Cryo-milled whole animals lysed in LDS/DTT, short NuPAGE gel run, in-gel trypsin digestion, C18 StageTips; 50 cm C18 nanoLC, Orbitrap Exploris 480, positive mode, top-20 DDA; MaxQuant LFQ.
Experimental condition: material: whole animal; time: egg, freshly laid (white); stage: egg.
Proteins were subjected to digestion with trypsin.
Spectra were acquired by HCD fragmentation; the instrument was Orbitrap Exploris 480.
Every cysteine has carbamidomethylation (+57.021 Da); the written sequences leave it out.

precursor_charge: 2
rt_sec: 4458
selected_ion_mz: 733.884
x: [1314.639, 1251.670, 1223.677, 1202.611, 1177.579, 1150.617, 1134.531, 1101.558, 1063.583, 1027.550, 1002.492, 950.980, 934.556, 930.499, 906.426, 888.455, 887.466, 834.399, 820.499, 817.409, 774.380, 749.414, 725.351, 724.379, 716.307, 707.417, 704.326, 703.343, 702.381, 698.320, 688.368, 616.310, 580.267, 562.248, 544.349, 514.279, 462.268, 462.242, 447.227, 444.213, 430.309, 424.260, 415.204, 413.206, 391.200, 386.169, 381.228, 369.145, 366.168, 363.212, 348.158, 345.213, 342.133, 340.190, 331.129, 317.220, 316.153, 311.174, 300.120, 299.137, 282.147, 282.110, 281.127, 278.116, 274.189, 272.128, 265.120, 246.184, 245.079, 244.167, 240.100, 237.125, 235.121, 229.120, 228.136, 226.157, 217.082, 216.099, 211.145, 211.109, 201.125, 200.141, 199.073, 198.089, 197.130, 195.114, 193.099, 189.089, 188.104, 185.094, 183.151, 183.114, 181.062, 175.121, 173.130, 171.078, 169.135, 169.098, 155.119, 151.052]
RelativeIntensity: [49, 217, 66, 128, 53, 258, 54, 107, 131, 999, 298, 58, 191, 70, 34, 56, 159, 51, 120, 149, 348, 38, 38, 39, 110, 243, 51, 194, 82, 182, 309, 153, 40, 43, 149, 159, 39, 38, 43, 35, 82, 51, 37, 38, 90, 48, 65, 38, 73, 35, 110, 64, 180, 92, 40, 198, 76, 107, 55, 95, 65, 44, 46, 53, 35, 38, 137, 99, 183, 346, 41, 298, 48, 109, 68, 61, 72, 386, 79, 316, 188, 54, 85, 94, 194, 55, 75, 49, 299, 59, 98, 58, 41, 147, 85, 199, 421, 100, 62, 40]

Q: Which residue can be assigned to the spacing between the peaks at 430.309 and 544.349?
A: The distance between the peaks is 114.040, which fits the residue mass of asparagine (N), 114.043.

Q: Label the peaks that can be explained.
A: 188.104 is a2 | 198.089 is b2-H2O | 199.073 is b2-NH3 | 216.099 is b2 | 246.184 is y2 | 299.137 is b3-H2O | 300.120 is b3-NH3 | 317.220 is y3 | 331.129 is int SEN | 386.169 is b4-H2O | 391.200 is int NLY | 430.309 is y4 | 444.213 is int SENL | 462.242 is int YNIA | 544.349 is y5 | 707.417 is y6 | 820.499 is y7 | 1063.583 is y9 | 1150.617 is y10 | 1251.670 is y11

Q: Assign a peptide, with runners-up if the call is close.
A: {"NTTSENLYNIAVK": 0.99}
Likely co-fragmented peptide: TYTVDIASPSGEAR (2+), giving 175.121 is y1 | 265.120 is b2 | 366.168 is b3 | 580.267 is b5 | 616.310 is y6 | 703.343 is y7 | 774.380 is y8 | 887.466 is y9 | 1002.492 is y10 | 1101.558 is y11 | 1202.611 is y12